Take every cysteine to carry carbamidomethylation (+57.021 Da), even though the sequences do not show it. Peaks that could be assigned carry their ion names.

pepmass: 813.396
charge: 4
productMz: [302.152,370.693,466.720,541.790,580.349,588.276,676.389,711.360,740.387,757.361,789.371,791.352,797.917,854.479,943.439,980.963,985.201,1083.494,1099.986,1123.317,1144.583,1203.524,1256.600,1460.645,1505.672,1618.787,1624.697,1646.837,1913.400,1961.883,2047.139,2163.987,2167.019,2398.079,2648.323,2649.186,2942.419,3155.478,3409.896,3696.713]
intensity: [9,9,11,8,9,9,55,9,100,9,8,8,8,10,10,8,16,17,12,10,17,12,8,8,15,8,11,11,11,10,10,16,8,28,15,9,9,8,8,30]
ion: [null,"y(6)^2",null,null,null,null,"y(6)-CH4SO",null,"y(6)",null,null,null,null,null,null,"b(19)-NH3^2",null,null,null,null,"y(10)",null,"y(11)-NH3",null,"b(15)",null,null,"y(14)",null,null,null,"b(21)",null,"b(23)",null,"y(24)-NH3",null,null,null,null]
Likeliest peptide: TTGIVLDSGDGVTHNVPIYEGYALPHAIM(+15.99)R with a potassium ion in place of a proton (+37.956 Da); the site is not settled - 0.30 or TTGIVLDSGDGVTHNVPIYEGYALP(+15.99)HAIMR + a potassium ion in place of a proton (+37.956 Da) (site open) - 0.10

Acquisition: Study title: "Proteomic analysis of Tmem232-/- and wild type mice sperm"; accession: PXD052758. Species of origin: Mus musculus. Experimental condition: material: sperm from caudal epididymis; time: 8 weeks old; multiplexed genotypes: Tmem232 knockout and wild type. Digestion: trypsin. The peptides were measured on timsTOF Pro. Peaks come from MaxQuant's processed lists, in which most multiply charged fragments are given as 1+.